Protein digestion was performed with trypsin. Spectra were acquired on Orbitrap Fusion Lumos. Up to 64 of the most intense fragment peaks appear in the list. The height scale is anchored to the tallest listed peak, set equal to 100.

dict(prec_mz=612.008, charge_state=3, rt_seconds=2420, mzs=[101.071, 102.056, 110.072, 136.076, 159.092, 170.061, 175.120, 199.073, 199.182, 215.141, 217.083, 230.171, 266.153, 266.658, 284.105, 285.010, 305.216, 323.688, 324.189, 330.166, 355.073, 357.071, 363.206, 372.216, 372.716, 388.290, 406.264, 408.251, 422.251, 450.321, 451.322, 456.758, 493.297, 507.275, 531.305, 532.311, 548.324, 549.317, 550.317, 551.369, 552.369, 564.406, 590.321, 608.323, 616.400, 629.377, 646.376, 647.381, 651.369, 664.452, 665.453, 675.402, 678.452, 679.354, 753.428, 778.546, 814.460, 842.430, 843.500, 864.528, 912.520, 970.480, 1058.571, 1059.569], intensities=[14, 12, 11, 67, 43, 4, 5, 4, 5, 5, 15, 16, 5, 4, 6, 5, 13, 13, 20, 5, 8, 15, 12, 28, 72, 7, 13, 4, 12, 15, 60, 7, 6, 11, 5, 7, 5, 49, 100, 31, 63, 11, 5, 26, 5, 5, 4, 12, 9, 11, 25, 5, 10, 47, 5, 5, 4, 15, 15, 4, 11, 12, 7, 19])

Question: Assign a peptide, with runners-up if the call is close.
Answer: [TMTpro]-SDTAYQWNLK[TMTpro] [confident, 99%]

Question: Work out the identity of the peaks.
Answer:
- Imm-Y, 136.076
- y1, 451.322
- Imm-W, 159.092
- b3, 608.323
- b5, 842.430
- Imm-Q, 101.071
- whole tag, 305.216
- b6, 970.480
- y2, 564.406
- b2, 507.275
- y3, 678.452
- y4, 864.528

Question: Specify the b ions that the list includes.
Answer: b2, b3, b5 and b6.

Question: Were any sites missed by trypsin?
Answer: No, none.

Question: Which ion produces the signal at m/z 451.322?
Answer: The signal at m/z 451.322 is annotated y1: the last residue (K), charge 1+.

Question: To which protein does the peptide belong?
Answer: Oligodendrocyte-myelin glycoprotein (Omg, Q63912), residues 117 to 126.